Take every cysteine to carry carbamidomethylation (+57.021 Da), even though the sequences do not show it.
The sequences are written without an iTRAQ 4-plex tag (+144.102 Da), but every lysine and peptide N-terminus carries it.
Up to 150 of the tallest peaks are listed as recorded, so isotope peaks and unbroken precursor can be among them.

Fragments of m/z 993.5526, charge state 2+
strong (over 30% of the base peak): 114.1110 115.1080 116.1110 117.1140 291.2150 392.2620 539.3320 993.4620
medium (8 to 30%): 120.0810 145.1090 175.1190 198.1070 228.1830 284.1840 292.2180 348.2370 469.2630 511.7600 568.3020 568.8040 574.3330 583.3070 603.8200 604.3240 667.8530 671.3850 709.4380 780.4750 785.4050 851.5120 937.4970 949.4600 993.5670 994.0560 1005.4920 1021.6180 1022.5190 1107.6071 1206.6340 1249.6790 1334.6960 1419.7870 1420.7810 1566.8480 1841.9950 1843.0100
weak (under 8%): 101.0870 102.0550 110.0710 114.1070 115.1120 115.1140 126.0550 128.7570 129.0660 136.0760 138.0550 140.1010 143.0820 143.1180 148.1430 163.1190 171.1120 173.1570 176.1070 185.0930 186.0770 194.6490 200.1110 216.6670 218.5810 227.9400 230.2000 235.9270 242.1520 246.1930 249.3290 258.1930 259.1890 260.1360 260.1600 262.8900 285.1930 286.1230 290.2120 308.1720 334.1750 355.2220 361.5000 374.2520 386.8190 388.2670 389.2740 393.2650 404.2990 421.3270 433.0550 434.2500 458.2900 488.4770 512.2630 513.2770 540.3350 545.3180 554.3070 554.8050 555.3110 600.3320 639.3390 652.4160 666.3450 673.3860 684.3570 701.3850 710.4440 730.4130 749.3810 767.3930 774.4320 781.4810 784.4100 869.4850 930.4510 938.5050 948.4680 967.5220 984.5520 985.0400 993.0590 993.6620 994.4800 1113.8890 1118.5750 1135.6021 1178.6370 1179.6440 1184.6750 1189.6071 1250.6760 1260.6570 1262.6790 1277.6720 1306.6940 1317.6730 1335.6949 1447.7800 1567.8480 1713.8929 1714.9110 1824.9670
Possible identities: {"RANNTTYGLAAGLFTK": "99%"}
PTMs: only the fixed ones
Molecular formula: C83[13C]6H144N24[15N]2O25
Theoretical neutral mass: 1985.0938 Da
Precursor error: -1.6 ppm
Share of listed intensity explained: 70%
Protein match: Aldehyde dehydrogenase 1A1 (Aldh1a1, P24549)
Protein positions: 420-435
Organism: Mus musculus
Stretches of unproven order: R1-N4
Labelled peaks:
291.2150,y1
392.2620,y2
539.3320,y3
652.4160,y4
709.4380,y5
780.4750,y6
851.5120,y7
1021.6180,y9
1184.6750,y10
600.3320,b4
701.3850,b5
1022.5190,b8
511.7600,b8(2+)
1135.6021,b9
568.3020,b9(2+)
1206.6340,b10
603.8200,b10(2+)
1277.6720,b11
639.3390,b11(2+)
1334.6960,b12
667.8530,b12(2+)
1447.7800,b13
374.2520,y2-H2O
355.2220,b2-NH3
469.2630,b3-NH3
583.3070,b4-NH3
684.3570,b5-NH3
784.4100,b6-H2O
785.4050,b6-NH3
948.4680,b7-NH3
1005.4920,b8-NH3
1118.5750,b9-NH3
1189.6071,b10-NH3
1260.6570,b11-NH3
1317.6730,b12-NH3
458.2900,a3
673.3860,a5
1107.6071,a9
1178.6370,a10
1249.6790,a11
1306.6940,a12
1419.7870,a13
984.5520,p-H2O(2+)
985.0400,p-NH3(2+)
129.0660,internal AG
143.0820,internal AA
143.1180,internal GL-CO
171.1120,internal GL
242.1520,internal GLA
334.1750,internal YGL
120.0810,imm(F)
136.0760,imm(Y)
145.1090,intact tag
114.1070,reporter ion
114.1110,reporter ion
115.1080,reporter ion
115.1120,reporter ion
115.1140,reporter ion
116.1110,reporter ion
117.1140,reporter ion
292.2180,y1+i
393.2650,y2+i
512.2630,b8(2+)+i
540.3350,y3+i
568.8040,b9(2+)+i
604.3240,b10(2+)+i
710.4440,y5+i
781.4810,y6+i
1179.6440,a10+i
1250.6760,a11+i
1335.6949,b12+i
1420.7810,a13+i

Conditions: Taxon: Mus musculus. Experimental condition: material: sperm; itraq mix: Cmtm4 knockout and wild type. The proteins underwent trypsin digestion. The instrument was Q Exactive.